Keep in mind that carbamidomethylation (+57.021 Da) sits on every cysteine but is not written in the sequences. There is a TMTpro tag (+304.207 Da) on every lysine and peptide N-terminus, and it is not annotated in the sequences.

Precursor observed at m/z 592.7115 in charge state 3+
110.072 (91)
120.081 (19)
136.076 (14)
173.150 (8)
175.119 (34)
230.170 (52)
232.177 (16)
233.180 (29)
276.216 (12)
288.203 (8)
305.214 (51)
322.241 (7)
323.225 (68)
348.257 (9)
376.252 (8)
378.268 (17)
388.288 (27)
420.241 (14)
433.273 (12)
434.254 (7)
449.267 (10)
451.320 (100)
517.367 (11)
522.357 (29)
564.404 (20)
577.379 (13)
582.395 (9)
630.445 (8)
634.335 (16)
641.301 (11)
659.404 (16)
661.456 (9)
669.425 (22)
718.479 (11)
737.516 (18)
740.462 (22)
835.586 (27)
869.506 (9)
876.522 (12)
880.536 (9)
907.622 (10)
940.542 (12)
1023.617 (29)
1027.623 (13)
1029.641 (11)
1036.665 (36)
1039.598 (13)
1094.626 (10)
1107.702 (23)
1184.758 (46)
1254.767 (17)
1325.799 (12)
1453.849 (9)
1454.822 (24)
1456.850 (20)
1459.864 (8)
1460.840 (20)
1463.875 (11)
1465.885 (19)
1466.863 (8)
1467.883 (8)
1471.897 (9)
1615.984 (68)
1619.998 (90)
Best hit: KVAEAFAK
Estimated confidence: 99%
Modifications: only the fixed ones
Chemical formula: C64[13C]21H141N13[15N]6O20
Share of listed intensity explained: 27%
Backbone bonds with an ion: 7 of 7
Taxon: Python bivittatus
Measured neutral mass: 1775.113 Da
Fragment assignments:
mz,ion
451.320,y(1)+
305.214,intact tag
1036.665,b(4)+
522.357,y(2)+
1107.702,b(5)+
669.425,y(3)+
740.462,y(4)+
120.081,imm F
737.516,b(1)+
1254.767,b(6)+
940.542,y(6)+
1325.799,b(7)+
907.622,b(3)+
869.506,y(5)+

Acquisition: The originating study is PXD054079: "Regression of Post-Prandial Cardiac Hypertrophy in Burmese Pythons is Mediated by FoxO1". Taxon: Python bivittatus. The peptides result from digestion with trypsin. The data come from Q Exactive HF-X. Fragment m/z values are singly charged equivalents where a charge could be assigned, and as recorded otherwise.